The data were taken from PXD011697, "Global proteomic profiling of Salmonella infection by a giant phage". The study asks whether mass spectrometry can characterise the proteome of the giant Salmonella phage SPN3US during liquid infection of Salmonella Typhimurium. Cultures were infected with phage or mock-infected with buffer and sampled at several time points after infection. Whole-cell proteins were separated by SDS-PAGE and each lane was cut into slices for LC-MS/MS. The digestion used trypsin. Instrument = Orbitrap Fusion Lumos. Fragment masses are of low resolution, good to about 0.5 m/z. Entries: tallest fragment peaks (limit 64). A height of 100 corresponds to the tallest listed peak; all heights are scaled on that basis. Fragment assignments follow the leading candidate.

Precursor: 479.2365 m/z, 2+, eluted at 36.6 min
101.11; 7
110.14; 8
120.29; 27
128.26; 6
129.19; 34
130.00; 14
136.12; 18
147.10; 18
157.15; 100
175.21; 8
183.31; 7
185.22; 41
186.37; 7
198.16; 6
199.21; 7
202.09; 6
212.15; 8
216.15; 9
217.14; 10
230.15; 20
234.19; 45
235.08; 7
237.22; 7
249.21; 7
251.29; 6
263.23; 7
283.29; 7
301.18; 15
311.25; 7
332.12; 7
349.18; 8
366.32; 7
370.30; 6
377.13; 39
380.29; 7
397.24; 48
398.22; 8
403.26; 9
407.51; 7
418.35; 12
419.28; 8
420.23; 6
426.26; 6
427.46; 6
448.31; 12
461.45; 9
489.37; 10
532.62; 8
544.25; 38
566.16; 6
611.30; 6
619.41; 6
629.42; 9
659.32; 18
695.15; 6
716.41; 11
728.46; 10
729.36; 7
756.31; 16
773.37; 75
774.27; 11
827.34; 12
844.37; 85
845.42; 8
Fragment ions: y1-H2O at 129.19, imm. Y at 136.12, y1 at 147.10, a2 at 157.15, b2 at 185.22, y2-H2O at 216.15, y2-NH3 at 217.14, y2 at 234.19, y3-NH3 at 380.29, y3 at 397.24, y3 13C at 398.22, y4 at 544.25, y5 at 659.32, y6-NH3 at 756.31, y6 at 773.37, y6 13C at 774.27, y7-NH3 at 827.34, y7 at 844.37, y7 13C at 845.42
Peptide candidates:
  LANDFYSK (prob. 0.99)
Error: -2.0 ppm
Matched intensity: 59%
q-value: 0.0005
Observed mass: 956.458 Da